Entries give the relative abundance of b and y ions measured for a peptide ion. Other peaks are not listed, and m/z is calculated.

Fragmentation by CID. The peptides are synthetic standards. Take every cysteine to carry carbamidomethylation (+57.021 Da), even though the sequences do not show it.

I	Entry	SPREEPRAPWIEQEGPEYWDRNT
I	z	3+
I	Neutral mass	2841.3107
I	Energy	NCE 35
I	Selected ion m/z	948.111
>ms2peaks
1919.856 = 2 [y(15)],
1523.640 = 2 [y(12)],
1394.597 = 5 [y(11)],
1378.147 = 5 [y(22)^2],
1362.134 = 1 [b(22)^2],
1266.539 = 4 [y(10)],
1251.570 = 7 [y(20)^2],
1227.062 = 58 [b(20)^2],
1206.601 = 2 [b(10)],
1187.048 = 3 [y(19)^2],
1169.548 = 6 [b(19)^2],
1137.496 = 26 [y(9)],
1122.527 = 100 [y(18)^2],
1080.474 = 9 [y(8)],
1076.508 = 8 [b(18)^2],
1074.001 = 2 [y(17)^2],
995.950 = 11 [y(16)^2],
994.977 = 21 [b(17)^2],
930.455 = 39 [b(16)^2],
923.469 = 5 [b(8)],
911.905 = 7 [y(14)^2],
881.929 = 9 [b(15)^2],
854.379 = 24 [y(6)],
853.418 = 43 [b(14)^2],
852.432 = 5 [b(7)],
818.866 = 3 [y(13)^2],
788.897 = 8 [b(13)^2],
762.323 = 3 [y(12)^2],
724.868 = 19 [b(12)^2],
696.331 = 1 [b(6)],
691.316 = 3 [y(5)],
660.346 = 6 [b(11)^2],
633.773 = 1 [y(10)^2],
603.804 = 4 [b(10)^2],
599.278 = 35 [b(5)],
569.252 = 4 [y(9)^2],
510.765 = 2 [b(9)^2],
505.237 = 1 [y(4)],
470.236 = 4 [b(4)],
462.238 = 2 [b(8)^2],
427.693 = 2 [y(6)^2],
426.720 = 3 [b(7)^2],
390.210 = 14 [y(3)],
341.193 = 2 [b(3)]

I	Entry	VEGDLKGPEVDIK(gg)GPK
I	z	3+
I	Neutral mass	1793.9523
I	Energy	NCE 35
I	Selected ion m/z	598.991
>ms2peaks
1153.621 = 2 [y(10)],
925.463 = 1 [b(9)],
870.504 = 1 [y(7)],
848.449 = 10 [y(15)^2],
783.928 = 100 [y(14)^2],
776.404 = 1 [b(14)^2],
771.436 = 3 [y(6)],
755.417 = 2 [y(13)^2],
747.894 = 2 [b(13)^2],
697.904 = 7 [y(12)^2],
656.409 = 2 [y(5)],
641.362 = 2 [y(11)^2],
577.314 = 3 [y(10)^2],
570.283 = 3 [b(11)^2],
543.325 = 3 [y(4)],
514.251 = 1 [b(5)],
512.769 = 3 [b(10)^2],
435.756 = 2 [y(7)^2],
301.187 = 2 [y(3)],
229.118 = 6 [b(2)]

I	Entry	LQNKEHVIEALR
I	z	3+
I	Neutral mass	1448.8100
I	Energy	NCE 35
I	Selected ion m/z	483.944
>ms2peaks
849.458 = 2 [b(7)],
837.494 = 2 [y(7)],
750.389 = 5 [b(6)],
700.435 = 10 [y(6)],
668.870 = 30 [y(11)^2],
638.356 = 2 [b(11)^2],
613.330 = 2 [b(5)],
604.841 = 100 [y(10)^2],
601.367 = 36 [y(5)],
581.814 = 1 [b(10)^2],
547.819 = 3 [y(9)^2],
546.296 = 5 [b(9)^2],
488.283 = 7 [y(4)],
425.233 = 24 [b(7)^2],
419.251 = 5 [y(7)^2],
375.698 = 9 [b(6)^2],
359.240 = 7 [y(3)],
356.193 = 1 [b(3)],
350.721 = 2 [y(6)^2],
288.203 = 2 [y(2)],
242.150 = 16 [b(2)],
175.119 = 3 [y(1)]

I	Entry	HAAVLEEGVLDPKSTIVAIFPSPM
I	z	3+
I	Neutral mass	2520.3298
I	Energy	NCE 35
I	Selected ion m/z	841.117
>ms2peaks
1138.120 = 14 [b(22)^2],
1134.579 = 6 [b(11)],
1046.078 = 65 [b(20)^2],
1019.552 = 4 [b(10)],
974.538 = 10 [y(9)],
972.544 = 100 [b(19)^2],
916.002 = 18 [b(18)^2],
906.468 = 3 [b(9)],
880.483 = 5 [b(17)^2],
861.454 = 2 [y(8)],
830.949 = 2 [b(16)^2],
807.400 = 1 [b(8)],
774.407 = 5 [b(15)^2],
762.385 = 3 [y(7)],
750.378 = 1 [b(7)],
694.386 = 2 [y(13)^2],
691.348 = 2 [y(6)],
578.264 = 36 [y(5)],
431.196 = 11 [y(4)],
334.143 = 2 [y(3)],
247.111 = 4 [y(2)]

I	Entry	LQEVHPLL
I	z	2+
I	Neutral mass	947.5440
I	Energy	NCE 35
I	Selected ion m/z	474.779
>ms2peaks
835.467 = 6 [y(7)],
817.457 = 9 [b(7)],
707.409 = 100 [y(6)],
704.373 = 2 [b(6)],
607.320 = 22 [b(5)],
578.366 = 16 [y(5)],
479.298 = 2 [y(4)],
418.237 = 18 [y(7)^2],
409.232 = 56 [b(7)^2],
371.193 = 11 [b(3)],
354.208 = 1 [y(6)^2],
352.690 = 7 [b(6)^2],
342.239 = 27 [y(3)],
245.186 = 4 [y(2)],
242.150 = 40 [b(2)]

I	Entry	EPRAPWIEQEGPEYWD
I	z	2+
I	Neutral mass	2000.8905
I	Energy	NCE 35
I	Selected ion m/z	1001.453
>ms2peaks
979.500 = 58 [b(8)],
936.931 = 7 [y(15)^2],
934.934 = 100 [b(15)^2],
895.347 = 35 [y(7)],
888.405 = 9 [y(14)^2],
850.457 = 42 [b(7)],
841.894 = 53 [b(14)^2],
766.304 = 45 [y(6)],
760.362 = 4 [b(13)^2],
737.373 = 13 [b(6)],
709.283 = 25 [y(5)],
695.841 = 4 [b(12)^2],
618.804 = 4 [b(10)^2],
483.187 = 9 [y(3)],
454.241 = 4 [b(4)],
383.204 = 2 [b(3)],
320.124 = 9 [y(2)]

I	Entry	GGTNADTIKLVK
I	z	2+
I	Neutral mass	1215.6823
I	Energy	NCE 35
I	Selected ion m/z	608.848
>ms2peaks
1070.584 = 28 [b(11)],
1001.599 = 7 [y(9)],
971.516 = 8 [b(10)],
887.556 = 3 [y(8)],
858.432 = 9 [b(9)],
816.519 = 7 [y(7)],
600.444 = 100 [y(5)],
580.338 = 7 [y(11)^2],
551.827 = 21 [y(10)^2],
501.303 = 9 [y(9)^2],
487.360 = 1 [y(4)],
408.763 = 1 [y(7)^2],
359.265 = 12 [y(3)],
330.141 = 3 [b(4)],
246.181 = 6 [y(2)],
216.098 = 2 [b(3)]

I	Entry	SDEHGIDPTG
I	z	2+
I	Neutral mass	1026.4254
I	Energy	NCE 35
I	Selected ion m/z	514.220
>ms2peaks
851.353 = 6 [b(8)],
825.374 = 3 [y(8)],
754.300 = 85 [b(7)],
639.273 = 41 [b(6)],
559.272 = 3 [y(6)],
526.189 = 8 [b(5)],
502.251 = 16 [y(5)],
476.704 = 100 [b(9)^2],
470.704 = 5 [y(9)^2],
469.168 = 14 [b(4)],
426.180 = 7 [b(8)^2],
413.190 = 4 [y(8)^2],
389.167 = 28 [y(4)],
377.654 = 2 [b(7)^2],
332.109 = 1 [b(3)],
274.140 = 46 [y(3)],
203.066 = 2 [b(2)],
177.087 = 4 [y(2)]

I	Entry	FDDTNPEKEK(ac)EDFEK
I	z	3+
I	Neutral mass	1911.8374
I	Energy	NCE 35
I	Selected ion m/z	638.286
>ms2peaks
1076.453 = 2 [b(9)],
966.441 = 3 [y(7)],
883.873 = 40 [b(14)^2],
837.399 = 7 [y(6)],
825.878 = 100 [y(13)^2],
819.316 = 4 [b(7)],
768.365 = 25 [y(12)^2],
745.818 = 4 [b(12)^2],
717.841 = 23 [y(11)^2],
690.273 = 1 [b(6)],
688.304 = 3 [b(11)^2],
667.293 = 9 [y(5)],
660.820 = 77 [y(10)^2],
623.783 = 6 [b(10)^2],
612.293 = 2 [y(9)^2],
593.220 = 11 [b(5)],
547.772 = 7 [y(8)^2],
538.251 = 6 [y(4)],
483.724 = 2 [y(7)^2],
479.177 = 5 [b(4)],
423.224 = 4 [y(3)],
419.203 = 1 [y(6)^2],
378.130 = 7 [b(3)],
263.103 = 11 [b(2)]

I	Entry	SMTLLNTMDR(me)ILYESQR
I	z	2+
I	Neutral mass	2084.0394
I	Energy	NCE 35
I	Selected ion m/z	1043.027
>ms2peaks
1910.935 = 20 [b(16)],
1866.974 = 8 [y(15)],
1782.876 = 12 [b(15)],
1695.844 = 81 [b(14)],
1652.842 = 2 [y(13)],
1566.802 = 27 [b(13)],
1539.758 = 4 [y(12)],
1425.715 = 3 [y(11)],
1403.739 = 29 [b(12)],
1324.668 = 7 [y(10)],
1290.654 = 18 [b(11)],
1193.627 = 4 [y(9)],
1177.570 = 19 [b(10)],
1078.600 = 69 [y(8)],
1007.454 = 34 [b(9)],
999.511 = 9 [y(16)^2],
955.971 = 8 [b(16)^2],
933.991 = 16 [y(15)^2],
908.484 = 57 [y(7)],
892.427 = 9 [b(8)],
883.467 = 9 [y(14)^2],
848.426 = 11 [b(14)^2],
826.925 = 1 [y(13)^2],
795.400 = 48 [y(6)],
783.905 = 2 [b(13)^2],
770.383 = 7 [y(12)^2],
761.386 = 11 [b(7)],
713.361 = 7 [y(11)^2],
682.315 = 37 [y(5)],
662.838 = 11 [y(10)^2],
597.317 = 2 [y(9)^2],
589.289 = 6 [b(10)^2],
546.296 = 8 [b(5)],
539.804 = 100 [y(8)^2],
519.252 = 9 [y(4)],
433.212 = 4 [b(4)],
390.210 = 49 [y(3)],
320.127 = 6 [b(3)]

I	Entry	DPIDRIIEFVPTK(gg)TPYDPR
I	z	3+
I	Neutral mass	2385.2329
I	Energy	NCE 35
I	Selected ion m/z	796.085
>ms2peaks
1198.647 = 32 [b(10)],
1188.601 = 12 [y(9)],
1099.578 = 9 [b(9)],
1091.548 = 1 [y(8)],
1058.042 = 100 [b(17)^2],
1000.528 = 12 [b(16)^2],
990.500 = 2 [y(7)],
973.528 = 1 [y(15)^2],
952.510 = 5 [b(8)],
870.470 = 3 [b(14)^2],
823.467 = 4 [b(7)],
819.946 = 2 [b(13)^2],
782.394 = 2 [y(12)^2],
748.362 = 5 [y(6)],
717.872 = 1 [y(11)^2],
710.383 = 2 [b(6)],
648.353 = 3 [b(11)^2],
647.315 = 6 [y(5)],
644.338 = 2 [y(10)^2],
599.827 = 3 [b(10)^2],
597.299 = 1 [b(5)],
594.804 = 17 [y(9)^2],
550.262 = 7 [y(4)],
476.759 = 2 [b(8)^2],
441.198 = 2 [b(4)],
272.172 = 30 [y(2)]